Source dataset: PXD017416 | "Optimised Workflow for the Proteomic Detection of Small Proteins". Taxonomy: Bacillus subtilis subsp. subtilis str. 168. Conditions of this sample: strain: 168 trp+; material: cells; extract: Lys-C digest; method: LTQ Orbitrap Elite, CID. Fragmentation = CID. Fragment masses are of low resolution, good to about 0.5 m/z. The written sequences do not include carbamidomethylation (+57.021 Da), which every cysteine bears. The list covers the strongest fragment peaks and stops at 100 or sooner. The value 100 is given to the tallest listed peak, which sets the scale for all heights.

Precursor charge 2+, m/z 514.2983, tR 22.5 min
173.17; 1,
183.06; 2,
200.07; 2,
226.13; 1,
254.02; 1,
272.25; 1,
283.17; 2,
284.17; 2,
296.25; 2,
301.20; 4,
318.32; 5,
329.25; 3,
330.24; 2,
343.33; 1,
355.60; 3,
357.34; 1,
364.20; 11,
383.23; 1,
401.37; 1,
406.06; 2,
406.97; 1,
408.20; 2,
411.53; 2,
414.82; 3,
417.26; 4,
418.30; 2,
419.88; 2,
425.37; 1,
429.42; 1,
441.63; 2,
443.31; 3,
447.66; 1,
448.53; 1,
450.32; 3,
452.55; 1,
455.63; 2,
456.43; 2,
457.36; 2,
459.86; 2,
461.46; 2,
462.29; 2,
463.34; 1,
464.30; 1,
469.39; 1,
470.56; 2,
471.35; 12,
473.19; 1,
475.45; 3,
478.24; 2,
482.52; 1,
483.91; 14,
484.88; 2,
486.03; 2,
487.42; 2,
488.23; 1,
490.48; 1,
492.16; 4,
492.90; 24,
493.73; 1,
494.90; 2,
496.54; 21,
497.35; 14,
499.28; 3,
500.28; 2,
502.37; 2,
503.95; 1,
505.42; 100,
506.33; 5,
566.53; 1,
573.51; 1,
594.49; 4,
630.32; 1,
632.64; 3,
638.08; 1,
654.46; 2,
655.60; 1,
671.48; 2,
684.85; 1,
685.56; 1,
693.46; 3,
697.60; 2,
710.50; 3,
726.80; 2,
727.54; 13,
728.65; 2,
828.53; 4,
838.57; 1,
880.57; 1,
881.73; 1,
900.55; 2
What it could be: no confident match
Neutral mass: 1026.582 Da